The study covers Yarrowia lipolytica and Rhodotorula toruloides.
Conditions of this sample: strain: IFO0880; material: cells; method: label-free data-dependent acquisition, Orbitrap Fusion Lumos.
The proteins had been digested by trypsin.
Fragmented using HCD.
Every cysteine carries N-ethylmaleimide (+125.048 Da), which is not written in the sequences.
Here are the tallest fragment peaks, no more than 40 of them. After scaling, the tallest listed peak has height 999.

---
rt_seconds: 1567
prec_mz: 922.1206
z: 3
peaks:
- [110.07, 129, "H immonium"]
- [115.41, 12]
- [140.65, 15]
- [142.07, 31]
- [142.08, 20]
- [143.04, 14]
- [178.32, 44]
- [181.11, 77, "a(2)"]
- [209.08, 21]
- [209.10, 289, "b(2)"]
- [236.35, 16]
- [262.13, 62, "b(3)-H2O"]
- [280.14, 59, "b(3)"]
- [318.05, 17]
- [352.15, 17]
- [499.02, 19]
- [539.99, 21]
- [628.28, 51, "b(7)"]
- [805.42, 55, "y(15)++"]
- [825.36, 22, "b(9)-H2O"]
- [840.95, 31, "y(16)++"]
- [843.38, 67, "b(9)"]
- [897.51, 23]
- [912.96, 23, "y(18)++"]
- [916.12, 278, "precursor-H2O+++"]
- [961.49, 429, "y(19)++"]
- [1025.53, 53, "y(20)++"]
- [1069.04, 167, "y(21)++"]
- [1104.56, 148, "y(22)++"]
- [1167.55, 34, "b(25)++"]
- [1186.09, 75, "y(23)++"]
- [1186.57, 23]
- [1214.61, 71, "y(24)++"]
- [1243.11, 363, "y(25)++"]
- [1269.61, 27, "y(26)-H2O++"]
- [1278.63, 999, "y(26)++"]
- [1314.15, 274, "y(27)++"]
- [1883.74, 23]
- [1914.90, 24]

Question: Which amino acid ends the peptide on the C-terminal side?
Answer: R (arginine).

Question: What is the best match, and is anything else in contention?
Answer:
- HAAGGYASQPGSAPSSRPTSPAAVQQQR (almost certain)

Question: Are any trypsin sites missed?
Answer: No, none.

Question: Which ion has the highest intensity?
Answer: m/z 1278.63 is labelled y(26)++, which refers to the last 26 residues (AGGYASQPGSAPSSRPTSPAAVQQQR), charge 2+.

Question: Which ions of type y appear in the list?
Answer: y15, y16, y18, y19, y20, y21, y22, y23, y24, y25, y26 and y27.